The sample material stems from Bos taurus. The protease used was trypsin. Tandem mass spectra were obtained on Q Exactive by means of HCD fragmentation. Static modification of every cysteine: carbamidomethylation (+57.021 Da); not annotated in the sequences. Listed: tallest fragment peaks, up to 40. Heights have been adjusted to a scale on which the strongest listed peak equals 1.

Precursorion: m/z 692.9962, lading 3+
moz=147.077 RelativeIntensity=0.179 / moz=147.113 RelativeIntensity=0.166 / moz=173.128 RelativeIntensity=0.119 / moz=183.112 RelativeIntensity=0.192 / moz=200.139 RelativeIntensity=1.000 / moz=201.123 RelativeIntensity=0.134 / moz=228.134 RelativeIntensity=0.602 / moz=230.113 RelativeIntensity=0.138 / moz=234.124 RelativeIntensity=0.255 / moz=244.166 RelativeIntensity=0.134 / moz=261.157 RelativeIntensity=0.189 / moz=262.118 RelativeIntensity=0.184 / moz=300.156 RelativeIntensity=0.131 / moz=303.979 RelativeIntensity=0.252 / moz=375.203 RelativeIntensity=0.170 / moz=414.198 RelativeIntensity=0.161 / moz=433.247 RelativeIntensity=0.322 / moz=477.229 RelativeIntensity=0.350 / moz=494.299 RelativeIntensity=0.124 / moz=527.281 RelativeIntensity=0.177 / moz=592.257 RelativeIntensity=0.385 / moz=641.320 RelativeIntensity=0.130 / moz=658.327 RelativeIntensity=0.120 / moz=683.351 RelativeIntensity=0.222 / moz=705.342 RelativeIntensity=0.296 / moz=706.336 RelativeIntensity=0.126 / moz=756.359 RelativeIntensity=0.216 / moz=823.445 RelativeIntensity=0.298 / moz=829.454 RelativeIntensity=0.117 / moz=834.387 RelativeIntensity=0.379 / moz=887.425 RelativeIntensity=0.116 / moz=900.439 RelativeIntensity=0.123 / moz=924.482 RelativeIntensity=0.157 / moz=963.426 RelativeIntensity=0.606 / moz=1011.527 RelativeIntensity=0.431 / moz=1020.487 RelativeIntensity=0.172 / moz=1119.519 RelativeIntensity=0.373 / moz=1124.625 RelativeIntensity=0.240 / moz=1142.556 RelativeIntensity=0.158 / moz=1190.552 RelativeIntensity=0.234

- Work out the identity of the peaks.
  147.11 = y1, 261.16 = y2, 477.23 = y4, 592.26 = y5, 705.34 = y6, 834.39 = y7, 963.43 = y8, 1119.52 = y10, 1190.55 = y11, 228.13 = b2, 414.20 = b4, 527.28 = b5, 658.33 = b6, 887.43 = b8, 230.11 = y4-H2O++, 200.14 = a2, 300.16 = internal IAD

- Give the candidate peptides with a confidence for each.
  1) NIADLMTQAGVEELDSENK | high

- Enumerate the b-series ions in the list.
  b2, b4, b5, b6 and b8.